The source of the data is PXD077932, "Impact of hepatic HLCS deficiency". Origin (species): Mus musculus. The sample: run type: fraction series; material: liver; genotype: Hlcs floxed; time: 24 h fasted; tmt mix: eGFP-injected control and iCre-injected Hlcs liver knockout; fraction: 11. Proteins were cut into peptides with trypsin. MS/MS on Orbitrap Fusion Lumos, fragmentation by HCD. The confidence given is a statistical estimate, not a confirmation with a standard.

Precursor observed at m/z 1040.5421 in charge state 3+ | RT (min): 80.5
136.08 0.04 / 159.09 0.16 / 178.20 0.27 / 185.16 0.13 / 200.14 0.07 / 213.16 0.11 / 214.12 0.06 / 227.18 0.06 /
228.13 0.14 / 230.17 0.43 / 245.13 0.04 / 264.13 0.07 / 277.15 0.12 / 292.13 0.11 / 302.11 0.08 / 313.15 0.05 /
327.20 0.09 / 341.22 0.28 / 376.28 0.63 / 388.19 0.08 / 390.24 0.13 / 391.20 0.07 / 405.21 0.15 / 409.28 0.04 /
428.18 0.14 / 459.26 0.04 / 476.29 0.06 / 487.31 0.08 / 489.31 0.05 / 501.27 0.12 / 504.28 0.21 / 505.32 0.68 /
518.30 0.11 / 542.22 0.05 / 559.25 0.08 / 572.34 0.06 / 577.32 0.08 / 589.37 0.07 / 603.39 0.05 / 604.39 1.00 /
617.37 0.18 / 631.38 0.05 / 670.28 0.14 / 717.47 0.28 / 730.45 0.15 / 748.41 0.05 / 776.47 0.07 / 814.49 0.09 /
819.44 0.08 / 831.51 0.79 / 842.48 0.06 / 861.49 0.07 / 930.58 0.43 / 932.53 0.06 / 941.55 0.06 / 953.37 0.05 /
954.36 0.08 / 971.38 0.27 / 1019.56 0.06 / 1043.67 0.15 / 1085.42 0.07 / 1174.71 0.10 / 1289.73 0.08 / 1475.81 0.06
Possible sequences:
- LVQYLLMNPTNDGGQWDMLVNIVEK[TMT6plex]: 0.99
Elemental formula: C137[13C]4H224N33[15N]O41S2; Intensity explained: 80%; Backbone bonds with an ion: 16 of 24; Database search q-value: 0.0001; Neutral mass: 3118.604 Da
Explained peaks:
376.28 → y1
505.32 → y2
604.39 → y3
717.47 → y4
831.51 → y5
930.58 → y6
1043.67 → y7
1174.71 → y8
1289.73 → y9
1475.81 → y10
213.16 → b2
341.22 → b3
504.28 → b4
617.37 → b5
730.45 → b6
861.49 → b7
487.31 → y2-H2O
814.49 → y5-NH3
185.16 → a2
476.29 → a4
589.37 → a5
200.14 → int(VQ-CO)
214.12 → int(VN)
227.18 → int(LL)
228.13 → int(VQ)
245.13 → int(LM)
264.13 → int(QY-CO)
277.15 → int(YL)
292.13 → int(QY)
302.11 → int(WD)
313.15 → int(NPT)
327.20 → int(LVN)
390.24 → int(YLL)
391.20 → int(VQY)
405.21 → int(QYL)
428.18 → int(PTND)
518.30 → int(QYLL)
542.22 → int(PTNDGG)
136.08 → immonium Y
159.09 → immonium W
230.17 → tag ion